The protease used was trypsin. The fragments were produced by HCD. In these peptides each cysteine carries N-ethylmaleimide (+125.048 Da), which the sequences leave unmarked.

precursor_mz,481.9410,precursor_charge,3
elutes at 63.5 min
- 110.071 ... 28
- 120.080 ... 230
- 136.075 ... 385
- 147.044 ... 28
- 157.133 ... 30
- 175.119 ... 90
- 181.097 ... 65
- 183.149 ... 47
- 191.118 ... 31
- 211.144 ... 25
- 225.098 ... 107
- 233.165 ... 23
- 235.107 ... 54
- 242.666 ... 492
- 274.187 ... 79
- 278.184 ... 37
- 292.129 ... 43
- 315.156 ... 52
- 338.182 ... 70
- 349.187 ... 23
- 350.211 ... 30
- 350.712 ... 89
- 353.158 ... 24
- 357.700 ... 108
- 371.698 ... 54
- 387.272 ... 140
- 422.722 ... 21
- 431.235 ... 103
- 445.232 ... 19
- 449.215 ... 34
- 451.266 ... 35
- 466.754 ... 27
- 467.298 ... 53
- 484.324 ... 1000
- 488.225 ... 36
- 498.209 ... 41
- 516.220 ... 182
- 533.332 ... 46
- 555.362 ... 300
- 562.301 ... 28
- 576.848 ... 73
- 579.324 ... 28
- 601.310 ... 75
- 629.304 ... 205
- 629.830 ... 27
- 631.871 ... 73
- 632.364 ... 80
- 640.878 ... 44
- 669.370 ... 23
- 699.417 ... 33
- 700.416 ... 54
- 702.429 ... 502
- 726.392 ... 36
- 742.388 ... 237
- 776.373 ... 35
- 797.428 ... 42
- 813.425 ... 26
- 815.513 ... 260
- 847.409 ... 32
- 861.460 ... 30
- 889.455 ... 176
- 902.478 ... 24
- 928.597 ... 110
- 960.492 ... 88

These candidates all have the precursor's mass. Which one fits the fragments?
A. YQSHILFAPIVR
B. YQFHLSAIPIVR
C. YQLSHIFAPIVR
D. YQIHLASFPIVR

The answer is A. Count the b and y ions that match: 22 for A, 11 for B, 19 for C and 11 for D.

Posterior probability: 0.99
Fragment ions: 484.324 is y(4); 702.429 is y(6); 242.666 is y(4)++; 136.075 is immonium Y; 555.362 is y(5); 815.513 is y(7); 742.388 is b(6); 120.080 is immonium F; 629.304 is b(5); 516.220 is b(4); 889.455 is b(7); 387.272 is y(3); 928.597 is y(8); 225.098 is SH internal; 175.119 is y(1); 960.492 is b(8); 632.364 is y(11)-NH3++; 274.187 is y(2); 601.310 is a(5); 576.848 is y(10)++; 631.871 is y(11)-H2O++; 338.182 is SHI internal; 371.698 is b(6)++; 467.298 is y(4)-NH3; 315.156 is b(5)++; 183.149 is PI-CO internal; 533.332 is y(9)++; 640.878 is y(11)++; 292.129 is b(2); 498.209 is b(4)-H2O; 278.184 is y(5)++; 488.225 is a(4); 451.266 is SHIL internal; 861.460 is a(7); 110.071 is immonium H; 211.144 is PI internal; 353.158 is QSH internal; 445.232 is b(7)++